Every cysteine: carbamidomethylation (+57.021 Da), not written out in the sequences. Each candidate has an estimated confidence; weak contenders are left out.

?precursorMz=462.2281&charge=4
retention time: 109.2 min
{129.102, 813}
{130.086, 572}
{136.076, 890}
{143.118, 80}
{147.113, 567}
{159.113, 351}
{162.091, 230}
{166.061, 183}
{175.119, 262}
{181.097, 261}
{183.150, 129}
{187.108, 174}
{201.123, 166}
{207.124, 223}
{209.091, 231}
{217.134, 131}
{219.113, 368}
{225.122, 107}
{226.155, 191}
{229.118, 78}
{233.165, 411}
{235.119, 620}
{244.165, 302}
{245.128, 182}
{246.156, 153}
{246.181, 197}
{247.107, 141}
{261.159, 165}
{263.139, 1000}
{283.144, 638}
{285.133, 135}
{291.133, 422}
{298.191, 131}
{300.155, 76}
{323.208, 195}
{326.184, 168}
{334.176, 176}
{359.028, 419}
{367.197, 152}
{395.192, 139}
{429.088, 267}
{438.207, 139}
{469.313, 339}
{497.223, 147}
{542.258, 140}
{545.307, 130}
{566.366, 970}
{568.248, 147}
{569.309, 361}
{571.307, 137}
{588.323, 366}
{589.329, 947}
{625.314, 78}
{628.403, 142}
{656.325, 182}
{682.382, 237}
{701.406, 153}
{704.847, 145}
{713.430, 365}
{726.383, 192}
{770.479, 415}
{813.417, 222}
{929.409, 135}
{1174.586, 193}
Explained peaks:
y1	147.113
y2	246.181
y6	589.329
y7	726.383
y8	813.417
y11	1174.586
y12 2+	656.325
y13 2+	704.847
b2	291.133
b3	438.207
y1-H2O	129.102
y1-NH3	130.086
a2	263.139
immonium Y	136.076
Best candidate: (+26.02)-TYFPHFDVSHGSAQVK, strong, 85%
Modified residues: an acetaldehyde adduct on the N-terminus
Share of listed intensity explained: 35%

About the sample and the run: The biological source of the sample is Mus musculus. Sample details: material: whole brain lysate immunoprecipitate; treatment: anti-Gαo IP, GDP; dose: 100 µM nucleotide; extract: gel plug in-gel tryptic digest. Enzymatic digestion was performed using trypsin. Measured on Q Exactive Plus.